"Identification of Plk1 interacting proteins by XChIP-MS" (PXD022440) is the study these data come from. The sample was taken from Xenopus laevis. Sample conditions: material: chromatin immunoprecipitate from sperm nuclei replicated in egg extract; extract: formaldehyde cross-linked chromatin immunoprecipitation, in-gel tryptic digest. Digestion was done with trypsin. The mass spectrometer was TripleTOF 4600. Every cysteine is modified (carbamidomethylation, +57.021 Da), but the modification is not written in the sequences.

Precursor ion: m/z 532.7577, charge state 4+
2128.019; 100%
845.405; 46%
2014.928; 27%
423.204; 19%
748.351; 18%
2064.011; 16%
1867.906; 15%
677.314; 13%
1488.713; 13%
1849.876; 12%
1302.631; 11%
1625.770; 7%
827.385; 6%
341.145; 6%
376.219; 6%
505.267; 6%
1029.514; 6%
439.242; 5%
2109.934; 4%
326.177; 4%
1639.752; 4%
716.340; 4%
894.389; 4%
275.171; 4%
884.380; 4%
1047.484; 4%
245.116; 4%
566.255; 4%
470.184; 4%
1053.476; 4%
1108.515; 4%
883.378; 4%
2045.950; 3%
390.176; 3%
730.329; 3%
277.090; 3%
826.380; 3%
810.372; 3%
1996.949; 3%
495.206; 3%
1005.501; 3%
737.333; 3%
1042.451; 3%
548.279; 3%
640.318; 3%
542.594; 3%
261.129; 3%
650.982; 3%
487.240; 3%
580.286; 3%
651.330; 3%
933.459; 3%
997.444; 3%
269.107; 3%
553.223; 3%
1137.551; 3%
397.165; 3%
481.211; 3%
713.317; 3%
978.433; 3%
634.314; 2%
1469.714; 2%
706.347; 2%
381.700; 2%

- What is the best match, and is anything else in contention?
  LM(ox)ELHGEGGGTGKPAGDETGAK
ID confidence: firm

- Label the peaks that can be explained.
  261.13 b(2), 275.17 y(3), 277.09 int(M(ox)E), 341.15 int(PAGD), 376.22 y(4), 390.18 b(3), 423.20 y(9)++, 505.27 y(5), 542.59 y(18)+++, 580.29 y(19)+++, 640.32 b(5), 677.31 y(7), 716.34 y(16)++, 730.33 y(8)-H2O, 748.35 y(8), 826.38 b(7), 827.39 y(9)-H2O, 845.41 y(9), 997.44 b(10), 1302.63 y(15), 1488.71 y(17), 1625.77 y(18), 1849.88 y(20)-H2O, 1867.91 y(20), 1996.95 y(21)-H2O, 2014.93 y(21), 2128.02 prec